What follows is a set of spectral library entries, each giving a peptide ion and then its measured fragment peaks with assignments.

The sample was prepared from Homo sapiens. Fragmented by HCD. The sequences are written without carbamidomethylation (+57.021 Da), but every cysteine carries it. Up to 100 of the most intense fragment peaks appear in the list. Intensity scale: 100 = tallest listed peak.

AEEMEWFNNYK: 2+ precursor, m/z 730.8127
201.087 : 100 (b2+), 173.092 : 65 (a2+), 283.104 : 51, 330.130 : 49 (b3+), 871.407 : 45 (y6+)
685.333 : 38 (y5+), 129.103 : 32 (y1-H2O+), 1000.463 : 31 (y7+), 666.458 : 30, 147.113 : 30 (y1+)
354.142 : 30, 861.413 : 28, 538.264 : 26 (y4+), 120.081 : 24 (immonium F), 201.124 : 21
159.092 : 21 (immonium W), 173.129 : 19, 1131.474 : 19, 261.091 : 18 (EM internal), 931.500 : 18
392.157 : 17 (NNY internal), 974.492 : 16, 424.219 : 16 (y3+), 130.087 : 15 (y1-NH3+), 172.072 : 15
248.160 : 15, 794.439 : 14, 286.154 : 14, 675.332 : 14, 155.082 : 14
1132.507 : 13, 127.087 : 13, 136.076 : 13 (immonium Y), 110.072 : 13, 1260.550 : 11 (y9+)
233.096 : 11 (EM-CO internal), 409.184 : 10, 485.182 : 10, 204.135 : 10, 115.087 : 9
1071.556 : 9, 830.454 : 8, 447.221 : 6, 310.177 : 6 (y2+), 330.166 : 6
1142.589 : 6, 983.426 : 5 (y7-NH3+), 560.300 : 5, 422.205 : 5, 840.435 : 5
229.094 : 5 (NN internal), 1261.535 : 5, 584.356 : 4, 417.198 : 4, 1106.543 : 4
255.109 : 4, 201.106 : 4, 839.433 : 4, 471.265 : 4, 272.174 : 4
185.093 : 4, 376.161 : 4 (FNN internal), 754.362 : 4, 199.072 : 4, 262.120 : 4 (FN internal)
358.181 : 4, 639.352 : 4, 143.082 : 4, 461.171 : 3 (b4+), 512.278 : 3
309.118 : 3, 521.234 : 3 (y4-NH3+), 258.159 : 3, 175.120 : 3, 167.081 : 3
283.075 : 3, 243.080 : 3 (EM-H2O internal), 213.088 : 3, 738.384 : 3, 467.229 : 3
175.090 : 3, 390.234 : 3, 183.114 : 3, 132.082 : 3, 259.093 : 3 (EE internal)
315.166 : 3, 217.137 : 3, 372.119 : 3, 470.512 : 3, 319.199 : 3
468.156 : 3, 244.096 : 3, 183.151 : 2, 345.353 : 2, 187.086 : 2
261.159 : 2, 215.086 : 2, 197.129 : 2, 276.304 : 2, 118.809 : 2
Match confidence: near certain

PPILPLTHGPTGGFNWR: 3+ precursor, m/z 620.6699
991.476 : 100 (y9+), 110.071 : 84 (immonium H), 211.144 : 80 (PI internal), 183.149 : 61 (PI-CO internal), 934.454 : 60 (y8+)
421.280 : 31 (b4+), 736.353 : 28 (y6+), 837.402 : 24 (y7+), 175.119 : 23 (y1+), 732.467 : 23 (b7+)
720.365 : 20 (y13++), 136.076 : 18, 1013.497 : 17, 199.180 : 17 (IL-CO internal), 961.518 : 17
324.228 : 17 (PIL internal), 120.081 : 16 (immonium F), 429.089 : 16, 1128.528 : 13 (y10+), 279.145 : 13
1142.547 : 13, 159.092 : 12 (immonium W), 195.112 : 12 (b2+), 129.102 : 11, 308.197 : 11 (b3+)
811.380 : 11, 714.457 : 11 (b7-H2O+), 199.108 : 10 (PT internal), 449.252 : 10 (PLTH internal), 312.193 : 10 (PLT internal)
506.270 : 9 (PLTHG internal), 653.339 : 9, 227.103 : 9, 126.055 : 8, 227.175 : 8 (IL internal)
775.432 : 8, 781.430 : 8, 303.213 : 8, 1012.504 : 8, 794.416 : 7
393.286 : 7 (a4+), 899.478 : 7, 201.123 : 6, 828.489 : 6, 463.778 : 6 (b9++)
869.520 : 6 (b8+), 752.411 : 6, 865.450 : 6, 978.504 : 6, 777.415 : 6
239.114 : 6 (TH internal), 822.438 : 6, 690.686 : 6, 166.850 : 6, 795.409 : 5
631.417 : 5 (b6+), 646.402 : 5, 710.369 : 5, 768.383 : 5 (y14-NH3++), 385.734 : 5
341.145 : 5, 228.593 : 5, 141.102 : 5, 475.243 : 5 (y3+), 143.118 : 5
1818.040 : 5, 167.118 : 5 (a2+), 698.303 : 5, 1229.585 : 5 (y11+), 211.119 : 5 (TH-CO internal)
780.430 : 5, 537.100 : 5, 284.125 : 5, 185.540 : 5, 329.195 : 5
401.999 : 4, 1728.052 : 4, 502.281 : 4, 132.125 : 4, 157.343 : 4
461.253 : 4, 1018.657 : 4, 585.653 : 4, 1426.805 : 4, 685.946 : 4
1696.578 : 4, 776.906 : 4 (y14++), 104.774 : 4, 569.298 : 4, 139.872 : 4
219.424 : 4, 882.960 : 4, 127.087 : 4, 100.246 : 4, 277.914 : 4
149.618 : 4, 270.242 : 4, 743.774 : 4, 379.315 : 4, 147.742 : 4
Match confidence: near certain

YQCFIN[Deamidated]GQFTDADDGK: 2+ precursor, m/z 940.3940
1168.469 : 100 (y11+), 136.076 : 77 (immonium Y), 292.129 : 63 (b2+), 452.159 : 43 (b3+), 181.097 : 36
308.106 : 33 (CF internal), 1053.448 : 31 (y10+), 1281.559 : 31 (y12+), 526.270 : 28, 505.226 : 28 (y5+)
280.111 : 24 (CF-CO internal), 525.266 : 21, 721.295 : 19 (y7+), 1185.536 : 19, 1428.635 : 19 (y13+)
1589.653 : 18 (y14+ isotope), 868.364 : 18 (y8+), 361.151 : 18, 421.190 : 17 (CFI internal), 620.251 : 17 (y6+)
1429.618 : 16, 508.217 : 16, 204.135 : 16 (y2+), 275.102 : 15 (b2-NH3+), 1588.644 : 15 (y14+)
434.189 : 15 (y4+), 1151.451 : 14 (y11-NH3+), 181.139 : 13, 319.161 : 13 (y3+), 373.134 : 12
825.910 : 12, 599.229 : 12 (b4+), 416.257 : 11, 1150.468 : 11 (y11-H2O+), 312.156 : 11
133.043 : 10 (immonium C(cam)), 415.253 : 10, 722.409 : 9, 850.334 : 9 (y15-NH3++), 419.139 : 8
237.135 : 8, 931.432 : 8, 244.093 : 8, 342.129 : 8, 296.166 : 8
1130.648 : 7, 593.265 : 7, 370.122 : 7, 201.122 : 6 (IN[Deamidated]-CO internal), 678.383 : 6
571.234 : 6 (a4+), 712.316 : 6 (b5+), 1263.542 : 6 (y12-H2O+), 764.347 : 6, 455.213 : 6
289.095 : 6 (QC internal), 684.316 : 6 (a5+), 480.222 : 6, 436.161 : 5, 147.112 : 5 (y1+)
1143.524 : 5, 1115.537 : 5, 393.193 : 5, 133.126 : 5, 848.382 : 5
316.112 : 5, 641.282 : 5 (y12++), 229.117 : 5 (IN[Deamidated] internal), 226.117 : 5, 713.179 : 5
197.127 : 5, 183.149 : 5, 272.170 : 5, 809.419 : 5, 272.068 : 5
169.133 : 5, 996.432 : 5 (y9+), 205.097 : 5, 151.137 : 5, 825.408 : 5
130.086 : 5 (y1-NH3+), 722.284 : 5, 1571.637 : 5 (y14-NH3+), 217.081 : 5 (TD internal), 286.137 : 5 (IN[Deamidated]G internal)
703.285 : 5 (y7-H2O+), 324.164 : 5, 649.320 : 5, 574.286 : 5, 448.180 : 5 (N[Deamidated]GQF internal)
199.071 : 4 (TD-H2O internal), 813.326 : 4, 243.133 : 4, 444.169 : 4, 264.134 : 4 (a2+)
213.159 : 4, 211.144 : 4, 498.275 : 4, 187.070 : 4 (DA internal), 282.180 : 4
Match confidence: near certain

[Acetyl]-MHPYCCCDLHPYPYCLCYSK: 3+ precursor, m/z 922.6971
110.071 : 100 (immonium H), 311.116 : 29 (b2+), 1350.584 : 23 (y10+), 1090.468 : 19 (y8+), 1228.484 : 15 (y18++)
233.128 : 11 (PY-CO internal), 1106.378 : 10, 1279.431 : 9 (b9+), 129.102 : 8 (y1-H2O+), 136.076 : 8 (immonium Y)
1166.353 : 8 (b8+), 155.070 : 7, 856.239 : 6 (PYCCCD internal), 557.239 : 6 (y4+), 234.145 : 6 (y2+)
235.118 : 6 (HP internal), 147.113 : 5 (y1+), 251.149 : 5 (LH internal), 133.043 : 5 (immonium C(cam)), 397.208 : 5 (y3+)
421.153 : 5 (PYC internal), 708.745 : 5 (b10++), 1078.393 : 4, 261.122 : 4 (PY internal), 969.331 : 4
545.737 : 4 (y8++), 830.345 : 3 (y6+), 1253.507 : 3, 1366.479 : 3, 130.086 : 3 (y1-NH3+)
141.054 : 3, 670.318 : 3 (y5+), 1168.341 : 3, 694.751 : 3, 1281.406 : 3
838.804 : 3 (b12++), 283.122 : 3 (a2+), 1098.429 : 2 (y16++), 1180.458 : 2, 968.861 : 2 (b14++)
234.124 : 2, 166.061 : 2, 1108.373 : 2, 1054.435 : 2, 274.122 : 2 (CL internal)
1416.463 : 2, 1179.939 : 2 (y17++), 571.229 : 2 (b4+), 175.119 : 2, 865.341 : 2
818.274 : 2, 120.081 : 2, 596.129 : 2 (CCCD internal), 138.055 : 1, 794.360 : 1
993.418 : 1 (y7+), 609.242 : 1, 159.064 : 1, 1487.608 : 1, 731.260 : 1 (b5+)
819.656 : 1, 1186.429 : 1, 1251.430 : 1 (a9+), 954.385 : 1, 1282.433 : 1
735.816 : 1 (y11-NH3++), 694.265 : 1 (PYCLC internal), 228.133 : 1, 1089.919 : 1 (y16-NH3++), 823.300 : 1
223.154 : 1 (LH-CO internal), 675.794 : 1 (y10++), 380.171 : 1 (a3+), 735.319 : 1 (y11-H2O++), 324.100 : 1 (YC internal)
1172.442 : 1, 116.016 : 1
Match confidence: near certain